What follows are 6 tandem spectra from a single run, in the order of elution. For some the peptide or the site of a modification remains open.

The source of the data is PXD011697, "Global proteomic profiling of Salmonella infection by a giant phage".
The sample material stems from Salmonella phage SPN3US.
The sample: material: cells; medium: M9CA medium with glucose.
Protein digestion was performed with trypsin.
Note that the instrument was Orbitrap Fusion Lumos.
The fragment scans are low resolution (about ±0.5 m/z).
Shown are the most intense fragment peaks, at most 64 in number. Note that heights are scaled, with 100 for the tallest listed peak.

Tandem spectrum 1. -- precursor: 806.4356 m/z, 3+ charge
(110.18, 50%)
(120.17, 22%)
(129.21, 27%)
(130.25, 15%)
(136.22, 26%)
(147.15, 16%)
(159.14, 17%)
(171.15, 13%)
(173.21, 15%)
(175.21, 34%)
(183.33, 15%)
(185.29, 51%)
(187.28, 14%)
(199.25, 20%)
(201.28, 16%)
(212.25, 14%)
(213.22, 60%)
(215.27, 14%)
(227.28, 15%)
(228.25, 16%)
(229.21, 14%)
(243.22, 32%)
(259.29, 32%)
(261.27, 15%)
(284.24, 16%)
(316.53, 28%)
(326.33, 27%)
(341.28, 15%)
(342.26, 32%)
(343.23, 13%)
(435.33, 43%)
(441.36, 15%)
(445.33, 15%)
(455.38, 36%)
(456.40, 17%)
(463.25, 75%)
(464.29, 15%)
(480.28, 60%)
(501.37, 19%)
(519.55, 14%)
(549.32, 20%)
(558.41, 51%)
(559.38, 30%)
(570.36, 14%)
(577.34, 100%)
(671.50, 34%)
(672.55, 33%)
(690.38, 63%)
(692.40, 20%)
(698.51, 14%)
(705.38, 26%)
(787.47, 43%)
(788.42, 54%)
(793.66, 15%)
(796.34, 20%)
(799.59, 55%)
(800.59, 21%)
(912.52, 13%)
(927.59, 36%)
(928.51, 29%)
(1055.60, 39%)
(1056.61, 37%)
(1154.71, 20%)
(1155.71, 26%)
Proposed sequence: LINDNQVVC[+57.0215]VESLKVRNM[+15.9949]IR picked at isotope +1
Assignment confidence: 0.98
Chemical formula: C101H178N32O32S2 | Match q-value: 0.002
Peak annotations: 175.21 is y1, 435.33 is y3, 549.32 is y4, 705.38 is y5, 227.28 is b2, 341.28 is b3, 570.36 is b5, 698.51 is b6, 1155.71 is b10, 199.25 is a2

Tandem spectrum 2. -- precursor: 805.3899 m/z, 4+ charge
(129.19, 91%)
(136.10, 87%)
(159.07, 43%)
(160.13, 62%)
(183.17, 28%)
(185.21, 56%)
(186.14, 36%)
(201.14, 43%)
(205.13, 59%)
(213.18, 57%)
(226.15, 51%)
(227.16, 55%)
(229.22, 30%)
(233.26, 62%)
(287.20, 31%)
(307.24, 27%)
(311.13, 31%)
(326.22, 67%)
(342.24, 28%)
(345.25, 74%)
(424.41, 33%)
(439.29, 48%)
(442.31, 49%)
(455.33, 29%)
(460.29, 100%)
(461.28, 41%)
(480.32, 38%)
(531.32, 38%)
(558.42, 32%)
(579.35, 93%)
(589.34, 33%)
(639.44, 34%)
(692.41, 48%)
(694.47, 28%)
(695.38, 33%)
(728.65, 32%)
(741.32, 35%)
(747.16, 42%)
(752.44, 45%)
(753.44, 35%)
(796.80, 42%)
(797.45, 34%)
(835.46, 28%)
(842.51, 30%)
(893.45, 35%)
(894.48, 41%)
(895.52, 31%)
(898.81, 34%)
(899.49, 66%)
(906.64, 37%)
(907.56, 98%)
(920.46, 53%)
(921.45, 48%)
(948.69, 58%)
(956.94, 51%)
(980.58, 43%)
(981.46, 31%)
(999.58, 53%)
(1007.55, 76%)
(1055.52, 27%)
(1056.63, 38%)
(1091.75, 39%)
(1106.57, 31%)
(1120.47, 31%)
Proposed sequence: AKEIFYIDPQTVGYWEGKGDPEYAPSEK picked at isotope +1
Assignment confidence: 0.99
Chemical formula: C149H213N33O47 | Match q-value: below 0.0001
Peak annotations: 460.29 is y4, 531.32 is y5, 694.47 is y6, 920.46 is y8, 796.80 is y14 2+, 956.94 is y17 2+, 442.31 is b4, 589.34 is b5, 752.44 is b6, 980.58 is b8, 906.64 is b15 2+, 999.58 is b17 2+, 842.51 is b22 3+, 129.19 is y1-H2O, 183.17 is b2-NH3, 136.10 is imm. Y, 159.07 is imm. W, 461.28 is y4 13C, 981.46 is b8 13C

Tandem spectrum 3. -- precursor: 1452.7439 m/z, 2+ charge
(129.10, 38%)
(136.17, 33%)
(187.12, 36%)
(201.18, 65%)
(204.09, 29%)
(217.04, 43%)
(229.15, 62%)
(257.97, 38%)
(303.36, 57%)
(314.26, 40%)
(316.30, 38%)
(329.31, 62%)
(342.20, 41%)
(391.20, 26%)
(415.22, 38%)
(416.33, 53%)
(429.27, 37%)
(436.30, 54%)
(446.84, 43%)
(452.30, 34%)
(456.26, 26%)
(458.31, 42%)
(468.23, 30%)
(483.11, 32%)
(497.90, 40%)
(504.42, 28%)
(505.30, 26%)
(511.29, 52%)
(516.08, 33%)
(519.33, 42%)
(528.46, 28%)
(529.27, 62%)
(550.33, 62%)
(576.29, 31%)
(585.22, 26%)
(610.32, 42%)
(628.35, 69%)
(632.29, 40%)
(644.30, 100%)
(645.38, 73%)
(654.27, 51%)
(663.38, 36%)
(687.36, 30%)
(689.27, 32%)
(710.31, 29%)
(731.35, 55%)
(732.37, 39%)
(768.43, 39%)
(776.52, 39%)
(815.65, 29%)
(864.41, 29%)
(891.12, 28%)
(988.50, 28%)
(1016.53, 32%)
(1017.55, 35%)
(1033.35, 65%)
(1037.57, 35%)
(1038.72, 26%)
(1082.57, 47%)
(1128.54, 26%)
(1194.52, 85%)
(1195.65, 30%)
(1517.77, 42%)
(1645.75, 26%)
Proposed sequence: SLQEAVM[+15.9949]EEIIKPILPSEW[+31.9898]LNTSTK
Assignment confidence: 0.90
Chemical formula: C128H210N30O44S | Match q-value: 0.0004
Peak annotations: 436.30 is y4, 550.33 is y5, 663.38 is y6, 1194.52 is y10, 1517.77 is y13, 1645.75 is y14, 201.18 is b2, 329.31 is b3, 458.31 is b4, 529.27 is b5, 628.35 is b6, 1033.35 is b9, 129.10 is y1-H2O, 864.41 is y7-NH3, 511.29 is b5-H2O, 610.32 is b6-H2O, 1128.54 is b10-H2O, 1195.65 is y10 13C

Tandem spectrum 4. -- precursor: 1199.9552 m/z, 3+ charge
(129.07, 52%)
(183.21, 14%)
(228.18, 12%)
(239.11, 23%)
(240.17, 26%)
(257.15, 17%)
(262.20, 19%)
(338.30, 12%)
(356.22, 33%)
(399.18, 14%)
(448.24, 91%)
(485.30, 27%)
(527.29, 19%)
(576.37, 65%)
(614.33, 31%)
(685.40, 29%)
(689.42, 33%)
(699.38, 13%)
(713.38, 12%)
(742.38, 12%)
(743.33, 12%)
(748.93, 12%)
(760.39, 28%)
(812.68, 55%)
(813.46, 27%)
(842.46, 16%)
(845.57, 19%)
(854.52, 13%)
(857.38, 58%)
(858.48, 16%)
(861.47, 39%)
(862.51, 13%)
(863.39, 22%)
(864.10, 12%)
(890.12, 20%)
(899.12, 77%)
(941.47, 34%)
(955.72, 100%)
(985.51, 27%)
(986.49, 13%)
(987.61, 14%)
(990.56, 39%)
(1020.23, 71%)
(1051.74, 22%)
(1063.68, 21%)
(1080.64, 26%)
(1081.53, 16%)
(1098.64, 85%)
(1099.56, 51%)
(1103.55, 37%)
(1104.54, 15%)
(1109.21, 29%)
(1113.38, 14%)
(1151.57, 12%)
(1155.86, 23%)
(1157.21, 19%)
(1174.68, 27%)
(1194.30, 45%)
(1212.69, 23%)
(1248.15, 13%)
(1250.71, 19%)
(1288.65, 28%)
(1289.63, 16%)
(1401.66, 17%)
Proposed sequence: no confident match

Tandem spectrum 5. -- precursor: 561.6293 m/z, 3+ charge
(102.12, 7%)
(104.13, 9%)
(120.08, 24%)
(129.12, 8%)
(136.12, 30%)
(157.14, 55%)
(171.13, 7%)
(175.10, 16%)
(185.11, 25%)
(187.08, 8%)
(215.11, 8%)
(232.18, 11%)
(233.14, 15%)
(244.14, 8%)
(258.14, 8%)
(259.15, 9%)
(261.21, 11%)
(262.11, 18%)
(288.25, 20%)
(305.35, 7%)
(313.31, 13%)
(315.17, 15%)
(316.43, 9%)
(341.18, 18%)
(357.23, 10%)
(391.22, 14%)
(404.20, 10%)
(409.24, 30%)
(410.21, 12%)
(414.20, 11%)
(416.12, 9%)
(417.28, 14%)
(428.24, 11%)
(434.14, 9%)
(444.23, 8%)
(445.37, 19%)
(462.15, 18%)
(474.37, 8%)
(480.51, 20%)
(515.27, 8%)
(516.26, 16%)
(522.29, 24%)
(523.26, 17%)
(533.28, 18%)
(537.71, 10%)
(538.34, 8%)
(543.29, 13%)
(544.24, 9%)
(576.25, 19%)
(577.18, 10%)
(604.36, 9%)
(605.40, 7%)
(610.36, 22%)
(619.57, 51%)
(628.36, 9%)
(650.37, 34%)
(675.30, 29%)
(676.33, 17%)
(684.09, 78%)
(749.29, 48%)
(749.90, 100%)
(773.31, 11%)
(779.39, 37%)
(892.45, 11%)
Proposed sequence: [+42.0106]-QGISLSYLEQLFSR
Assignment confidence: 0.90
Chemical formula: C76H119N19O24 | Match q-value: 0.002
Peak annotations: 175.10 is y1, 262.11 is y2, 409.24 is y3, 522.29 is y4, 650.37 is y5, 779.39 is y6, 892.45 is y7, 171.13 is b1, 341.18 is b3, 428.24 is b4, 157.14 is y1-H2O, 244.14 is y2-H2O, 391.22 is y3-H2O, 619.57 is y10-H2O 2+, 610.36 is b6-H2O, 628.36 is b6 or y10 2+, 120.08 is imm. F, 136.12 is imm. Y

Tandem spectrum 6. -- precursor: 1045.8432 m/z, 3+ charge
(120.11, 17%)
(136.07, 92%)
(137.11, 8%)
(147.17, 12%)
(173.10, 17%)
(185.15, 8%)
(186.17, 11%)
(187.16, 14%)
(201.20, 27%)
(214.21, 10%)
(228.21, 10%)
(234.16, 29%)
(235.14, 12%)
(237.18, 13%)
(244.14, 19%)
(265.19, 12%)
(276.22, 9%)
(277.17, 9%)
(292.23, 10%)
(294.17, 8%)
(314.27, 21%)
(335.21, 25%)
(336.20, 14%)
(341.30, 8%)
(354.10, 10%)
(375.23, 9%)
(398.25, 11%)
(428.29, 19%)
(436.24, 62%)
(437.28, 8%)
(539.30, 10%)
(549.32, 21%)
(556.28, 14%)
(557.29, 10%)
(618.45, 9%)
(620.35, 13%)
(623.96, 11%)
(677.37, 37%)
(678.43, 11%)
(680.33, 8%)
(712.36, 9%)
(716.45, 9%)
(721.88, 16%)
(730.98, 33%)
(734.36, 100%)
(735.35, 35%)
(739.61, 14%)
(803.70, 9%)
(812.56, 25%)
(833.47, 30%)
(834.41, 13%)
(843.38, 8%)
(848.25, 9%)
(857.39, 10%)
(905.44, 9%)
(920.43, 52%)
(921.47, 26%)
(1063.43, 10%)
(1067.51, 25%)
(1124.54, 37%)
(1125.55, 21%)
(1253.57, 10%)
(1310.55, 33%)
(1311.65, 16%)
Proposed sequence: SLLNQN[+0.9840]GDGYGGSLTYAIGEGFSVGGAITTSK
Assignment confidence: 0.85
Lower-ranked matches: SLLNQ[+0.9840]NGDGYGGSLTYAIGEGFSVGGAITTSK (0.05)
Localization is not certain.
Chemical formula: C136H211N35O50 | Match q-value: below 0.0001
Peak annotations for the leading candidate: 147.17 is y1, 234.16 is y2, 335.21 is y3, 436.24 is y4, 549.32 is y5, 620.35 is y6, 677.37 is y7, 734.36 is y8, 833.47 is y9, 920.43 is y10, 1067.51 is y11, 1124.54 is y12, 1253.57 is y13, 1310.55 is y14, 712.36 is y15 2+, 201.20 is b2, 314.27 is b3, 428.29 is b4, 556.28 is b5, 843.38 is b8, 1063.43 is b10, 857.39 is b17 2+, 539.30 is b5-NH3, 812.56 is b16-H2O 2+, 173.10 is a2, 120.11 is imm. F, 136.07 is imm. Y, 437.28 is y4 13C, 678.43 is y7 13C, 735.35 is y8 13C, 834.41 is y9 13C, 921.47 is y10 13C, 1125.55 is y12 13C, 1311.65 is y14 13C